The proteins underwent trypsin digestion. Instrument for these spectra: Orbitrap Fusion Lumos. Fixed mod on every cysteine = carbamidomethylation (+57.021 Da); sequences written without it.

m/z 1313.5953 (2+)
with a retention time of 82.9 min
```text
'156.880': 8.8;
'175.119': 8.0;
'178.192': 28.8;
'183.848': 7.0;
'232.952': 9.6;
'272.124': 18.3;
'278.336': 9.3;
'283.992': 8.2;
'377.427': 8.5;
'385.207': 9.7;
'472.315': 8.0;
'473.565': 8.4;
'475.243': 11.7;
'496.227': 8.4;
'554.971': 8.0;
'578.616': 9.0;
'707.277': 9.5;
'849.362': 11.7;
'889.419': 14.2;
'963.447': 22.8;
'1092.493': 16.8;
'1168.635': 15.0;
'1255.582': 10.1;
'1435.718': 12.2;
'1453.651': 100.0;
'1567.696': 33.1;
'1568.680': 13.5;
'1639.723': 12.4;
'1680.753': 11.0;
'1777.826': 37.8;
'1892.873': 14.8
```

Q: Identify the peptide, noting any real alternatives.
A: AAEIGYEDPINPTYEATNAMYHR
P(correct): 99%

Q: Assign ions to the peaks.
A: 1453.651 [y(12)] | 1777.826 [y(15)] | 1567.696 [y(13)] | 963.447 [y(8)] | 272.124 [b(3)] | 1092.493 [y(9)] | 1892.873 [y(16)] | 889.419 [y(15)^2] | 849.362 [b(8)] | 475.243 [y(3)] | 385.207 [b(4)] | 175.119 [y(1)]

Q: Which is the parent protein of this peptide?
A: Proline dehydrogenase 1, mitochondrial (PRODH, O43272), residues 454 to 476.

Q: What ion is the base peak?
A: m/z 1453.651 represents y(12), namely the last 12 residues (PTYEATNAMYHR), charge 1+.

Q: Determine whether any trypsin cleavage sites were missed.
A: No.

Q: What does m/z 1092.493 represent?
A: The peak at m/z 1092.493 is the ion y(9), which here means the last 9 residues (EATNAMYHR), charge 1+.